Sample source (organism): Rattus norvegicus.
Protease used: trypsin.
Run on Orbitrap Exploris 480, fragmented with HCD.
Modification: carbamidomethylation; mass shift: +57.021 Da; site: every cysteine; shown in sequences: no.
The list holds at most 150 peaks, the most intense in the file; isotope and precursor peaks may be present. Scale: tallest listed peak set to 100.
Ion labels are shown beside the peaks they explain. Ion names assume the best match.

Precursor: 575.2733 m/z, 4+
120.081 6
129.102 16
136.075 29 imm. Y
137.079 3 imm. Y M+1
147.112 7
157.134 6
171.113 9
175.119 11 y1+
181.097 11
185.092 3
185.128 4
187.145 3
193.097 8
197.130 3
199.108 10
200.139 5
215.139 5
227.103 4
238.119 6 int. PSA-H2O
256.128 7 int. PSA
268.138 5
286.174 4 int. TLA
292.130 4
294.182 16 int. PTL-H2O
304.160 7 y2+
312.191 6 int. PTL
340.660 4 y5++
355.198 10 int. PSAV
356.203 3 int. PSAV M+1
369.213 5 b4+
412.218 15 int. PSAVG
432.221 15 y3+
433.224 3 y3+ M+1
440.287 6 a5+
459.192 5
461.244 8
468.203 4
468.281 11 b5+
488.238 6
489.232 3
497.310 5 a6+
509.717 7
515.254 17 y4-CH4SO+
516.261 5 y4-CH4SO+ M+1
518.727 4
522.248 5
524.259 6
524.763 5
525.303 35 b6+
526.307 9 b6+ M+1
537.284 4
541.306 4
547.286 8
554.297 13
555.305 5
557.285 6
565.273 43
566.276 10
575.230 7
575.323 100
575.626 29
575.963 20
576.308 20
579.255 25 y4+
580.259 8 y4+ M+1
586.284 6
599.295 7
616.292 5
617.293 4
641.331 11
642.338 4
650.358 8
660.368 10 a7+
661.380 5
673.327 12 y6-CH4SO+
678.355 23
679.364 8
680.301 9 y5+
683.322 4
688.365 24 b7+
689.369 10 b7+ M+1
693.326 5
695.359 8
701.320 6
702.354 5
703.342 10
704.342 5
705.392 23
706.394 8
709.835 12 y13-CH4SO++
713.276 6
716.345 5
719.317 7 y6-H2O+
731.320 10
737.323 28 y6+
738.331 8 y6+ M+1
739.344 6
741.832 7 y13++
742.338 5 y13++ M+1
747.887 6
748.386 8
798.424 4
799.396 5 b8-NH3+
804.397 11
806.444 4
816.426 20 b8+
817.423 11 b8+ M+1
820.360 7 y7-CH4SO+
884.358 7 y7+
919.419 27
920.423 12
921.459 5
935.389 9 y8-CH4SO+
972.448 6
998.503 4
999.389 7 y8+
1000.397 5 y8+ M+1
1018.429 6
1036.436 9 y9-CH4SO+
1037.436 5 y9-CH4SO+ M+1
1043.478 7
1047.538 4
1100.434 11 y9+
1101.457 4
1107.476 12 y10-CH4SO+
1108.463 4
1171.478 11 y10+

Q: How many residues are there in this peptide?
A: It contains 21 residues.

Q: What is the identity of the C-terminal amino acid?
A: R = arginine.

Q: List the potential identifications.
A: IPSAVGYQPTLATDM(ox)GTM(ox)QER
Match confidence: 99%
Alternative assignments: none

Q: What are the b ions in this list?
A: b4, b5, b6, b7 and b8.

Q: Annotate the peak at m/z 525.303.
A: The identity of the m/z 525.303 peak is b6+: the first 6 residues (IPSAVG), charge 1+.

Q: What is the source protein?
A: ATP synthase F(1) complex catalytic subunit beta, mitochondrial (Atp5f1b, P10719), residues 325 to 345 (not unique: other genes encoding it, 1).

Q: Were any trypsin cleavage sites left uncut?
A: None.